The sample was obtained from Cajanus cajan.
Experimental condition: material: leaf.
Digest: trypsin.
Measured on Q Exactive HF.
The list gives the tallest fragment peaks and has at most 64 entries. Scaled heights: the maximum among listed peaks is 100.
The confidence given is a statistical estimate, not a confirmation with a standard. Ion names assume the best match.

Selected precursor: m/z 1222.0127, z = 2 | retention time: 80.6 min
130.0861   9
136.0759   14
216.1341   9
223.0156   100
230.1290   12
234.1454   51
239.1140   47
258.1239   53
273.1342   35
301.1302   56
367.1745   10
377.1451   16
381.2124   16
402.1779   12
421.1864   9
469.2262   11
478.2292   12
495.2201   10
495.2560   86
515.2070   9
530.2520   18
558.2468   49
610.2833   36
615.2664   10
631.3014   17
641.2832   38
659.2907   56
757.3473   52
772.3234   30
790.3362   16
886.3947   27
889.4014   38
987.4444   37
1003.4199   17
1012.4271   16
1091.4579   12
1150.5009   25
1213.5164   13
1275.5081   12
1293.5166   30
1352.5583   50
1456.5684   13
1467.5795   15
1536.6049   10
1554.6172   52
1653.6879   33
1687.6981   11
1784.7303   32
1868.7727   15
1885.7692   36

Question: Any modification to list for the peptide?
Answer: No, none to report.

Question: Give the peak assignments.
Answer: 234.1454: y2; 381.2124: y3; 495.2560: y4; 610.2833: y5; 757.3473: y6; 886.3947: y7; 987.4444: y8; 1150.5009: y9; 1352.5583: y11; 1467.5795: y12; 1554.6172: y13; 1653.6879: y14; 1784.7303: y15; 1885.7692: y16; 258.1239: b2; 421.1864: b3; 558.2468: b4; 659.2907: b5; 790.3362: b6; 889.4014: b7; 1091.4579: b9; 1293.5166: b11; 1456.5684: b12; 130.0861: y1-NH3; 216.1341: y2-H2O; 478.2292: y4-NH3; 1536.6049: y13-H2O; 1868.7727: y16-NH3; 1003.4199: y17-NH3^2+; 641.2832: b5-H2O; 772.3234: b6-H2O; 1275.5081: b11-H2O; 230.1290: a2; 530.2520: a4; 631.3014: a5; 239.1140: internal-HT; 273.1342: internal-YH-CO; 301.1302: internal-YH; 377.1451: internal-FDN; 402.1779: internal-YHT; 136.0759: imm. Y

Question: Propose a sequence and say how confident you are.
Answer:
* AWYHTMVSDSDYTEFDNFSK	almost certain

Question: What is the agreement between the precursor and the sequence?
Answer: By calculation the m/z is 1222.0128, which means an error of -0.1 ppm.

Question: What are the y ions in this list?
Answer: y2, y3, y4, y5, y6, y7, y8, y9, y11, y12, y13, y14, y15 and y16.